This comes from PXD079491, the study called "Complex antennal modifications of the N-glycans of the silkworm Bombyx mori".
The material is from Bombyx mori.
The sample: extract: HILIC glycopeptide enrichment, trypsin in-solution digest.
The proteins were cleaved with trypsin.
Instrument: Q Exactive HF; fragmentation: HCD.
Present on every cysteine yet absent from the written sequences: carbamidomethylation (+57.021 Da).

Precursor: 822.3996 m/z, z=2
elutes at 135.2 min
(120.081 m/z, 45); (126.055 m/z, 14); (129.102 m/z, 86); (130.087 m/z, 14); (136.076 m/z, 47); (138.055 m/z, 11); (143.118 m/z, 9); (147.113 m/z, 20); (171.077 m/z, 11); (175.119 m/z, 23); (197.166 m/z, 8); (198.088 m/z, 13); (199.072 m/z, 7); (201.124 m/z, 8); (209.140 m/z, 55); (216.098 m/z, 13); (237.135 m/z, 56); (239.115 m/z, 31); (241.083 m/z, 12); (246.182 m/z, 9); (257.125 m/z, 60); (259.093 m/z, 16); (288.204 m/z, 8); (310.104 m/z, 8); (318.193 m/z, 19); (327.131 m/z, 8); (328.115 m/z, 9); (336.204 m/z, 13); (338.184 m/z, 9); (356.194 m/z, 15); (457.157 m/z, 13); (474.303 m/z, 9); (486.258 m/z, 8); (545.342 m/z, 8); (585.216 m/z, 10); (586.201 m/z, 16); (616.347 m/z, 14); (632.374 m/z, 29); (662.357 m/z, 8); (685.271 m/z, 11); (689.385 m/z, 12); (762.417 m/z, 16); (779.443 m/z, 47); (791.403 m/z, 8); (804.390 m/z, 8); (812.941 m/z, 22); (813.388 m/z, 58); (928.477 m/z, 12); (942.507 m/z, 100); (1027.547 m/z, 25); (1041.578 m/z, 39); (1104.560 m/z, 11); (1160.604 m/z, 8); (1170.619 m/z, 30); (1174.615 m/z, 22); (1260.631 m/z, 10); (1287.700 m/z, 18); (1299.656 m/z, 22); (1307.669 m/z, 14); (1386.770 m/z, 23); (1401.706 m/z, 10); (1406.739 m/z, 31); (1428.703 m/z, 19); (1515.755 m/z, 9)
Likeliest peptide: QSEEEVYFSASVLR
How sure: secure
Mods: none
Chemical formula: C72H110N18O26
Calculated mass: 1642.7839 Da
Mass error: +0.5 ppm
Intensity explained: 42%
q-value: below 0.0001
Taxon: Bombyx mori
Observed mass: 1642.785 Da
Order taken from the database: Q1-S2, S11-V12
Fragment annotation: y(1) at 175.119; y(2) at 288.204; y(4) at 474.303; y(5) at 545.342; y(6) at 632.374; y(7) at 779.443; y(8) at 942.507; y(9) at 1041.578; y(10) at 1170.619; y(11) at 1299.656; y(12) at 1428.703; b(2) at 216.098; y(7)-NH3 at 762.417; b(2)-H2O at 198.088; b(2)-NH3 at 199.072; b(3)-H2O at 327.131; b(3)-NH3 at 328.115; b(4)-NH3 at 457.157; b(5)-H2O at 585.216; b(5)-NH3 at 586.201; b(6)-NH3 at 685.271; EE-H2O internal at 241.083; EE internal at 259.093; Imm-F at 120.081; Imm-Y at 136.076
Probable second peptide in the scan: HVVFGNVVEGMEVVK (2+), giving y(1) at 147.113; b(2) at 237.135; y(2) at 246.182; b(3) at 336.204; y(6) at 662.357; y(7) at 791.403; y(11) at 1160.604; y(12) at 1307.669; y(13) at 1406.739